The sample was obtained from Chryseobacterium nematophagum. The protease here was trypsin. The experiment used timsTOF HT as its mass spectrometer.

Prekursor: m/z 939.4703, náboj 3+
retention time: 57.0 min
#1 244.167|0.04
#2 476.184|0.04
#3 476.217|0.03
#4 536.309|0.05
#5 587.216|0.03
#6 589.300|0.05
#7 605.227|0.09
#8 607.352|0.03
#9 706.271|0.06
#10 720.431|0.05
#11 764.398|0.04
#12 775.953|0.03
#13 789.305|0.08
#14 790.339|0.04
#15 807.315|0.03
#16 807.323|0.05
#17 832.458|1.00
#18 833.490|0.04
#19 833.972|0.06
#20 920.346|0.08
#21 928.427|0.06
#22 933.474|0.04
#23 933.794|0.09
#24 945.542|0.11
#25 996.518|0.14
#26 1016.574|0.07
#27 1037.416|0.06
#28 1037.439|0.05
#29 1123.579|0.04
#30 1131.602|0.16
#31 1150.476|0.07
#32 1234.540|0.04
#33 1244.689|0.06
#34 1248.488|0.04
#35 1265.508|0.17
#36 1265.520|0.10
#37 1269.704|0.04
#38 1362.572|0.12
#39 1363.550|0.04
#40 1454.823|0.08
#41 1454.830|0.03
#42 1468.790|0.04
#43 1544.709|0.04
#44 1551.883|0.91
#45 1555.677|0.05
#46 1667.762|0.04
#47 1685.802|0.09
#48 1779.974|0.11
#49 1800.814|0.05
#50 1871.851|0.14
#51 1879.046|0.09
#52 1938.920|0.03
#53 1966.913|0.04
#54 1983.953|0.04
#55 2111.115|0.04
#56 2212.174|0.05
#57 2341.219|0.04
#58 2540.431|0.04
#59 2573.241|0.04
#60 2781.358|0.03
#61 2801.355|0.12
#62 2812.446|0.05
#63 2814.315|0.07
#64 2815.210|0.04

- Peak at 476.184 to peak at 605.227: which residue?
  The observed gap, 129.043, agrees with the residue mass of glutamate (E), 129.043.

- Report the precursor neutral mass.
  Mass (neutral) 2815.389 Da, computed as (m/z − 1.00728) × 3.

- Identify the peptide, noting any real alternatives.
  TC(+57.02)DVETTMVNNPPLIN(+0.98)ALPTYNIPK
How sure: 0.99

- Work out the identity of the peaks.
  * 832.458 = y7
* 1551.883 = y14
* 1265.508 = b11
* 1131.602 = y10
* 996.518 = y18-H2O^2
* 1871.851 = b17
* 1362.572 = b12
* 1779.974 = y16
* 945.542 = y8
* 605.227 = b5
* 1685.802 = b15
* 1879.046 = y17
* 933.794 = prec-NH3^3
* 920.346 = b8-H2O
* 1454.823 = y13
* 789.305 = b7-H2O
* 1016.574 = y9
* 706.271 = b6
* 1244.689 = y11
* 589.300 = PTYNI internal
* 1800.814 = b16
* 1555.677 = b14-NH3
* 2212.174 = y20
* 536.309 = PPLIN(+0.98) internal
* 1037.439 = b9
* 476.184 = b4
* 1667.762 = b15-H2O
* 1248.488 = b11-NH3
* 2111.115 = y19
* 2573.241 = b23
* 2341.219 = y21
* 933.474 = prec-H2O^3
* 244.167 = y2
* 1966.913 = b18-H2O
* 807.315 = b7
* 587.216 = b5-H2O
* 476.217 = PTYN internal

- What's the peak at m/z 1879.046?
  The peak at m/z 1879.046 belongs to y17, i.e. the last 17 residues (VNNPPLINALPTYNIPK), charge 1+.

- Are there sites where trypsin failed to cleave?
  No.